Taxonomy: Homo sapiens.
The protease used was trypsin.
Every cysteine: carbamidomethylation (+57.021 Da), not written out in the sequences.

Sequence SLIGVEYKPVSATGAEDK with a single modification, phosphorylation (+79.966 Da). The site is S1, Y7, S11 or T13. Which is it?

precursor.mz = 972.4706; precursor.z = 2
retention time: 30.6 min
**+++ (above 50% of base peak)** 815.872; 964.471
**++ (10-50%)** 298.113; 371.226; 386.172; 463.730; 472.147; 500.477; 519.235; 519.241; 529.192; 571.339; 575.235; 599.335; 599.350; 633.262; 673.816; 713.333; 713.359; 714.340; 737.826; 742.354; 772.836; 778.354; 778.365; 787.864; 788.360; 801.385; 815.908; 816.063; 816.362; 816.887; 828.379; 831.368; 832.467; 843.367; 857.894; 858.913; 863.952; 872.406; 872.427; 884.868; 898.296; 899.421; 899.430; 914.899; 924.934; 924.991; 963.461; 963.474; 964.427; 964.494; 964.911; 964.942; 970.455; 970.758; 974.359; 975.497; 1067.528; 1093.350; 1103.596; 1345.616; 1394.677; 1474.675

Take b8 at 970.455 and b9 at 1067.528: this evidence fits Y7 and not S11. b6 at 599.335, y15^2+ at 815.872 and y16^2+ at 872.406 can be explained by Y7 but not by S1. When tested against b8 at 970.455 and b9 at 1067.528, the placement at Y7 holds and the placement at T13 does not. Assigned site Y7: SLIGVEY[Phospho]KPVSATGAEDK.

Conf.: very strong
Peak assignments:
mz,ion
519.241,y5
778.354,y8
1345.616,y12
1474.675,y13
737.826,y13^2+
815.872,y15^2+
872.406,y16^2+
371.226,b4
599.335,b6
970.455,b8
1067.528,b9
713.359,b13^2+
899.421,b17^2+
963.461,parent-18^2+
472.147,VEY[Phospho] internal